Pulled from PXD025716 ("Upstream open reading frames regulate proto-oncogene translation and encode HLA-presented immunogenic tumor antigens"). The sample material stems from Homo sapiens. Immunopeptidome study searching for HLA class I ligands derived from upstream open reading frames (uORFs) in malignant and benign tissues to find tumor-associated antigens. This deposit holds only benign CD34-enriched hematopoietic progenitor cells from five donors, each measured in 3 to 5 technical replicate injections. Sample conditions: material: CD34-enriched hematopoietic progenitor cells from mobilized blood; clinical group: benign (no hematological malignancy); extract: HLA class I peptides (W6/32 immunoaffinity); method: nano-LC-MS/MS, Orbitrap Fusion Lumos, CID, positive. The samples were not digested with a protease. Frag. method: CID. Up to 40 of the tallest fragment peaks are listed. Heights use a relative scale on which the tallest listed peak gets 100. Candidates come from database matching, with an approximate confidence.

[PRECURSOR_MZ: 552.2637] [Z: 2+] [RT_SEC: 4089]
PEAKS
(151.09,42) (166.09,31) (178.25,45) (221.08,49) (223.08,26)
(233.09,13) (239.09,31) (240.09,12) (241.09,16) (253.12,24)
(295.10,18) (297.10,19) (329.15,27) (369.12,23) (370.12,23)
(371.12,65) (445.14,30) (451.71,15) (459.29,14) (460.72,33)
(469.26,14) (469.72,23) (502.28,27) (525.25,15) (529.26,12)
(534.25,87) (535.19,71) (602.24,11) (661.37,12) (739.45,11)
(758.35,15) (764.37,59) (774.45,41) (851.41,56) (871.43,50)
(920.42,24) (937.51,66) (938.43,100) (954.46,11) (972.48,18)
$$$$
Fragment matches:
y(1) +F	166.09
y(2) +S	253.12
y(5) +FDS	602.24
y(6) +R	758.35
y(7) +I	871.43
y(8) +T	972.48
b(2) +MT	233.09
b(4) +IR	502.28
b(6) +FD	764.37
b(7) +S	851.41
b(8) +S	938.43
b(8) 2+	469.72
y(8)-H2O	954.46
b(8)-H2O	920.42
b(8)-H2O 2+	460.72
Shortlist:
1. MTIRFDSSF	firm, 99%
PTMs: none; Elemental formula: C49H74N12O15S; Calculated mass: 1102.5117 Da; Mass error: +1.0 ppm; Bond coverage: 7 of 8; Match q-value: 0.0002; From protein: Zinc finger protein 22 (ZNF22, P17026); Protein positions: 35-43; Observed mass: 1102.513 Da; Stretches of unproven order: F5-D6